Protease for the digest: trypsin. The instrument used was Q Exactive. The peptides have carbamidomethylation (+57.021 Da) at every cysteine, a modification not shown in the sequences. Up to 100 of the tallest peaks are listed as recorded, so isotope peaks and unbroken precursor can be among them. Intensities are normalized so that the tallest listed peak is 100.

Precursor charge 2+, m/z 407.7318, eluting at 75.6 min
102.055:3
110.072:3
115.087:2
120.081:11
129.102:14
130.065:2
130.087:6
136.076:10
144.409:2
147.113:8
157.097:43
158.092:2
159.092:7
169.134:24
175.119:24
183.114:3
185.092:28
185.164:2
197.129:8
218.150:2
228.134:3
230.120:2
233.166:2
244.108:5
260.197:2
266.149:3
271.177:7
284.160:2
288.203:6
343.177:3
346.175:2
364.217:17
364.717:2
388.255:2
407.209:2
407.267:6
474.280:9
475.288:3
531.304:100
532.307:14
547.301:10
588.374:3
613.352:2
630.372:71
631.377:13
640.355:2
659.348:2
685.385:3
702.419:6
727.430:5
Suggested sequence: SPVGWLR (99%)
Chemical formula: C38H59N11O9
Explained intensity: 77%
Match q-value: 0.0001
Fragment assignments: 157.097 = a2+, 158.092 = y1-NH3+, 159.092 = imm(W), 169.134 = int PV-CO, 175.119 = y1+, 185.092 = b2+, 197.129 = int PV, 244.108 = int GW, 266.149 = b3-H2O+, 271.177 = y2-NH3+, 284.160 = b3+, 288.203 = y2+, 343.177 = int VGW, 364.217 = y6++, 364.717 = y6++ M+1, 474.280 = y3+, 531.304 = y4+, 532.307 = y4+ M+1, 630.372 = y5+, 631.377 = y5+ M+1, 727.430 = y6+